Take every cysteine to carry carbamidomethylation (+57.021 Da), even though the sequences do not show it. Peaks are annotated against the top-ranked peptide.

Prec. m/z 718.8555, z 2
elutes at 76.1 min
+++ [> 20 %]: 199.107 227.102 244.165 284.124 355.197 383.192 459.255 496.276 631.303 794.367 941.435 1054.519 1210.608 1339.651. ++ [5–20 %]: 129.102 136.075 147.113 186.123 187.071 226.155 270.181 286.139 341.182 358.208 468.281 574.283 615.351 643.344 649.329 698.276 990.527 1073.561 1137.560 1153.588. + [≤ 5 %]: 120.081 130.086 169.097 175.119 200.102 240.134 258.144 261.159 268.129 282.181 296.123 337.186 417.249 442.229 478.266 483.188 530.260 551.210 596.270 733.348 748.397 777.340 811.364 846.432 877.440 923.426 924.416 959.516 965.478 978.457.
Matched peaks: {"147.113": "y1", "244.165": "y2", "358.208": "y3", "459.255": "y4", "574.283": "y5", "631.303": "y6", "794.367": "y7", "941.435": "y8", "1054.519": "y9", "1153.588": "y10", "1210.608": "y11", "1339.651": "y12", "227.102": "b2", "284.124": "b3", "383.192": "b4", "496.276": "b5", "643.344": "b6", "978.457": "b9", "129.102": "y1-18", "130.086": "y1-17", "226.155": "y2-18", "341.182": "y3-17", "442.229": "y4-17", "777.340": "y7-17", "923.426": "y8-18", "924.416": "y8-17", "478.266": "b5-18", "199.107": "a2", "355.197": "a4", "468.281": "a5", "615.351": "a6", "187.071": "EG internal", "261.159": "IF internal", "268.129": "EGV-18 internal", "270.181": "GVI internal", "286.139": "EGV internal", "417.249": "GVIF internal", "483.188": "FYGD internal", "120.081": "Imm-F", "136.075": "Imm-Y"}
ID: PEGVIFYGDTNPK (confident, 99%)
Mass error: -1.3 ppm | Intensity explained: 90% | Bond coverage: 12 of 12 | Taxon: Homo sapiens | Order not fixed by the main ion series: none

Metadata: The origin of the sample is Homo sapiens. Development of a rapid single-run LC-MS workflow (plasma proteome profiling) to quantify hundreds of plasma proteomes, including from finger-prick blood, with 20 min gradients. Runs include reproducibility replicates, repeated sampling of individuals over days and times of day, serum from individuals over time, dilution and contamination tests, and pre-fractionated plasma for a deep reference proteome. Recorded for this sample: extract: depleted plasma, basic reversed-phase peptide fraction; fraction: 8. Peptides were fragmented with HCD.